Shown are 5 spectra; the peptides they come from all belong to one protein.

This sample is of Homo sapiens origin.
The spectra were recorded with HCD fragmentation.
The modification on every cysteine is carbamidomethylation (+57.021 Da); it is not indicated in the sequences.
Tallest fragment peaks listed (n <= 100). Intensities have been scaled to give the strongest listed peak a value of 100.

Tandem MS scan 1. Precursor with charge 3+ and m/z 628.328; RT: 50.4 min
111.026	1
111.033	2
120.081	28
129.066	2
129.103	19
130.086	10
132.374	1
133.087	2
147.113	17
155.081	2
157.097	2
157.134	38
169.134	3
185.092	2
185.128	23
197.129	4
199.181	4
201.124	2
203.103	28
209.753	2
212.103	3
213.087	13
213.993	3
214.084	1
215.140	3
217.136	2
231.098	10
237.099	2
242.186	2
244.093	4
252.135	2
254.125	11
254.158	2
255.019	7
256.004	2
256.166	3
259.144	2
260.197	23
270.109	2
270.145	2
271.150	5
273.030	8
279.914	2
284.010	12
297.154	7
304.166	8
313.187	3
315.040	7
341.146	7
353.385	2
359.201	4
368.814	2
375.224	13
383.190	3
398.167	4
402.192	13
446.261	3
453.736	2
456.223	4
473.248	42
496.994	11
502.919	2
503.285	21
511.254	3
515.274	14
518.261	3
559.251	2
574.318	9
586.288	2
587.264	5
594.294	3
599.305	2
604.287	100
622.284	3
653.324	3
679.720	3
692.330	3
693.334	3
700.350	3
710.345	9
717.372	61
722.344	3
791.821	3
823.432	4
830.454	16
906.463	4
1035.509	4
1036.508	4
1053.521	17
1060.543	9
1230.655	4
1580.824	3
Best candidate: ALAGPDQGITEILMNRPS (high, 99%)
Annotation:
* 604.29 = y_5
* 717.37 = y_6
* 473.25 = y_4
* 157.13 = a_2
* 203.10 = y_2
* 185.13 = b_2
* 1053.52 = b_11
* 830.45 = y_7
* 515.27 = LMNR internal
* 402.19 = MNR internal
* 213.09 = PD internal
* 231.10 = TE internal
* 1060.54 = y_9
* 710.35 = b_8
* 341.15 = PDQ internal
* 271.15 = NR internal
* 587.26 = y_5-NH3
* 823.43 = b_9
* 244.09 = DQ internal
* 1036.51 = b_11-H2O iso1
* 456.22 = y_4-NH3
* 906.46 = y_17++
* 398.17 = GPDQ internal
* 197.13 = IT-H2O internal
* 1230.66 = y_11
* 359.20 = y_3
* 1035.51 = b_11-H2O
* 215.14 = IT internal
* 692.33 = b_8-H2O
* 313.19 = b_4
* 653.32 = b_7
* 256.17 = b_3
* 511.25 = PDQGI internal
* 700.35 = y_6-NH3
* 185.09 = y_2-H2O
* 270.11 = GPD internal
* 129.07 = AG internal
* 155.08 = GP internal

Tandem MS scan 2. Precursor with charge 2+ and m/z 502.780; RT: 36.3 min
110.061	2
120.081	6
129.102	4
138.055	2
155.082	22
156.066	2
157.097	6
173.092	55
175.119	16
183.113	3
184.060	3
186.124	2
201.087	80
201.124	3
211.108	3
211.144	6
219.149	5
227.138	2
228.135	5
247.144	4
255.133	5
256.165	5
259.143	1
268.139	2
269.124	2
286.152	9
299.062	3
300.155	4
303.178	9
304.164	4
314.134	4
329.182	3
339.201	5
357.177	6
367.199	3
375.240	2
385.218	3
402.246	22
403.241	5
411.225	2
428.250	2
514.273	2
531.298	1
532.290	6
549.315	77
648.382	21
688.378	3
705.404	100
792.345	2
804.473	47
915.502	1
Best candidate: AEVGVFVQR (high, 99%)
Annotation:
* 705.40 = y_6
* 201.09 = b_2
* 549.32 = y_4
* 173.09 = a_2
* 804.47 = y_7
* 402.25 = y_3
* 648.38 = y_5
* 175.12 = y_1
* 303.18 = y_2
* 286.15 = y_2-NH3
* 120.08 = F immonium
* 157.10 = VG internal
* 357.18 = b_4
* 532.29 = y_4-NH3
* 256.17 = VGV internal
* 219.15 = VF-CO internal
* 228.14 = VQ internal
* 304.16 = GVF internal
* 129.10 = VG-CO internal
* 300.16 = b_3
* 247.14 = VF internal
* 385.22 = y_3-NH3
* 329.18 = a_4
* 688.38 = y_6-NH3
* 915.50 = y_8-H2O

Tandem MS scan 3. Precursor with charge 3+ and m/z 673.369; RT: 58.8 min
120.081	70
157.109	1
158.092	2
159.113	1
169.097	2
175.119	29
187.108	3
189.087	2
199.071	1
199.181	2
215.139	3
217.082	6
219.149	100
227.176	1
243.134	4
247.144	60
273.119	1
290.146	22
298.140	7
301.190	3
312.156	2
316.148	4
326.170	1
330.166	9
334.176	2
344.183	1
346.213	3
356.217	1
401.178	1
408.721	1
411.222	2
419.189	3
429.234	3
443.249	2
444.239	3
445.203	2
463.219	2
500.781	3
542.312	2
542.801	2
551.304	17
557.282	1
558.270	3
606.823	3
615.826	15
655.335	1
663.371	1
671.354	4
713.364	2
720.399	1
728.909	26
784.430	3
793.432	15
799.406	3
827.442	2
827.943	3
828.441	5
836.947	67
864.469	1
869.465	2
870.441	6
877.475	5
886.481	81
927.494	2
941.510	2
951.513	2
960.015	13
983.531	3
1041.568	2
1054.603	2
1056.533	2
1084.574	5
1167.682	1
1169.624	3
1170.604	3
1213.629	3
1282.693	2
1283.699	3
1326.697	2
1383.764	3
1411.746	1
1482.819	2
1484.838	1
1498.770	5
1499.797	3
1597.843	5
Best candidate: VFVSELLETLAQLREDR (high, 99%)
Annotation:
* 219.15 = a_2
* 886.48 = y_15++
* 120.08 = F immonium
* 836.95 = y_14++
* 247.14 = b_2
* 175.12 = y_1
* 728.91 = y_12++
* 290.15 = y_2
* 551.30 = y_9++
* 793.43 = y_13++
* 615.83 = y_10++
* 960.02 = y_16++
* 330.17 = SEL internal
* 298.14 = VSE-H2O internal
* 217.08 = SE internal
* 870.44 = y_7-NH3
* 877.48 = y_15-H2O++
* 828.44 = y_14-NH3++
* 1084.57 = y_9-NH3
* 316.15 = VSE internal
* 243.13 = EL internal
* 671.35 = y_5-NH3
* 1213.63 = y_10-NH3
* 419.19 = y_3
* 983.53 = y_8-NH3
* 784.43 = y_13-H2O++
* 444.24 = y_7++
* 827.94 = y_14-H2O++
* 500.78 = y_8++
* 606.82 = y_10-H2O++
* 346.21 = b_3
* 187.11 = VS internal
* 215.14 = TL internal
* 799.41 = y_6-NH3
* 429.23 = VSEL internal
* 312.16 = SEL-H2O internal
* 199.18 = LL-CO internal
* 443.25 = SELL internal
* 869.47 = y_7-H2O
* 1326.70 = y_11-NH3
* 189.09 = SE-CO internal
* 463.22 = FVSE internal
* 158.09 = y_1-NH3
* 169.10 = VS-H2O internal
* 334.18 = FVS internal
* 227.18 = LL internal
* 401.18 = y_3-H2O
* 159.11 = VS-CO internal
* 326.17 = LET-H2O internal
* 273.12 = y_2-NH3
* 157.11 = y_1-H2O
* 408.72 = y_6++
* 356.22 = ELL internal
* 344.18 = LET internal
* 199.07 = SE-H2O internal
* 720.40 = y_12-NH3++
* 557.28 = y_4-H2O

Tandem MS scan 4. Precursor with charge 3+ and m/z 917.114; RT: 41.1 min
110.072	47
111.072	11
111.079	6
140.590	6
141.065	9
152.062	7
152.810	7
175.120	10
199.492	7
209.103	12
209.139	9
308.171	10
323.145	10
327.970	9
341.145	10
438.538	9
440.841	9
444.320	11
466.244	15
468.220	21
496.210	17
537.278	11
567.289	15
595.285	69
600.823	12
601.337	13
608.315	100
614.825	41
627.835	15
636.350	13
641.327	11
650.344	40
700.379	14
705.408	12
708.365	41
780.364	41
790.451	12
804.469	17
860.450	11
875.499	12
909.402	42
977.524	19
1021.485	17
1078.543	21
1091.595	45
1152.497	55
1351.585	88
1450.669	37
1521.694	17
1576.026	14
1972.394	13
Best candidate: GTEAHVLGLVNHAVAQNEEGDAAYQR (high, 99%)
Annotation:
* 608.32 = y_5
* 1351.59 = y_12
* 595.29 = b_6
* 1152.50 = y_10
* 110.07 = H immonium
* 1091.60 = b_11
* 909.40 = y_8
* 708.37 = b_7
* 780.36 = y_7
* 614.83 = b_12++
* 650.34 = b_13++
* 1450.67 = y_13
* 468.22 = a_5
* 977.52 = b_10
* 1021.49 = y_19++
* 1521.69 = y_14
* 496.21 = b_5
* 567.29 = a_6
* 466.24 = y_3
* 209.10 = AH internal
* 860.45 = b_9-H2O
* 537.28 = y_4
* 641.33 = b_13-H2O++
* 341.15 = b_4-H2O
* 175.12 = y_1
* 308.17 = AHV internal
* 323.15 = NHA internal
* 141.07 = b_2-H2O

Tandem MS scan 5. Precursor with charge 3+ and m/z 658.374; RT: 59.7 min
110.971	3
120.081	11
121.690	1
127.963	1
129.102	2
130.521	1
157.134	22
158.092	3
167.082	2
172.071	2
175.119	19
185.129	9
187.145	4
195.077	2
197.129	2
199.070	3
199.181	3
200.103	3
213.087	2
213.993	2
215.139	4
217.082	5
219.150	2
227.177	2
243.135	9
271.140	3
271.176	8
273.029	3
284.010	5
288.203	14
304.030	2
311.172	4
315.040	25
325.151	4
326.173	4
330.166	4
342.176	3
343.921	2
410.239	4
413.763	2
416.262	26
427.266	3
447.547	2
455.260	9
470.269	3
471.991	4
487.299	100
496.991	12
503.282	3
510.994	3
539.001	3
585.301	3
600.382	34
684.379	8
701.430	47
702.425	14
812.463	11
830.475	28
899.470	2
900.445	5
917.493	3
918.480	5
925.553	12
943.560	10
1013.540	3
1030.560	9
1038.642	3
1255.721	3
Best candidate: ALGNVFVSELLETLAQLR (high, 99%)
Annotation:
* 487.30 = y_4
* 701.43 = y_6
* 600.38 = y_5
* 830.48 = y_7
* 416.26 = y_3
* 157.13 = a_2
* 175.12 = y_1
* 288.20 = y_2
* 925.55 = y_8-H2O
* 120.08 = F immonium
* 812.46 = y_7-H2O
* 943.56 = y_8
* 455.26 = b_5
* 1030.56 = b_10
* 243.14 = EL internal
* 185.13 = b_2
* 684.38 = b_7-NH3
* 271.18 = y_2-NH3
* 900.45 = b_9-NH3
* 217.08 = SE internal
* 187.15 = TL-CO internal
* 330.17 = SEL internal
* 215.14 = TL internal
* 1013.54 = b_10-NH3
* 585.30 = b_6-NH3
* 470.27 = y_4-NH3
* 199.07 = SE-H2O internal
* 271.14 = GNV internal
* 1038.64 = y_9-H2O
* 427.27 = a_5
* 199.18 = LL-CO internal
* 200.10 = AQ internal
* 158.09 = y_1-NH3
* 899.47 = b_9-H2O
* 227.18 = LL internal
* 197.13 = TL-H2O internal
* 172.07 = GN internal

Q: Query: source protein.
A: Enoyl-CoA hydratase domain-containing protein 2, mitochondrial (ECHDC2, Q86YB7).

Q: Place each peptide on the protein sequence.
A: ALAGPDQGITEILMNRPS (34-51), ALGNVFVSELLETLAQLR (55-72), VFVSELLETLAQLREDR (59-75), AEVGVFVQR (105-113), GTEAHVLGLVNHAVAQNEEGDAAYQR (198-223).

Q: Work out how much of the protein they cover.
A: Coverage = 74/292 residues = 25%.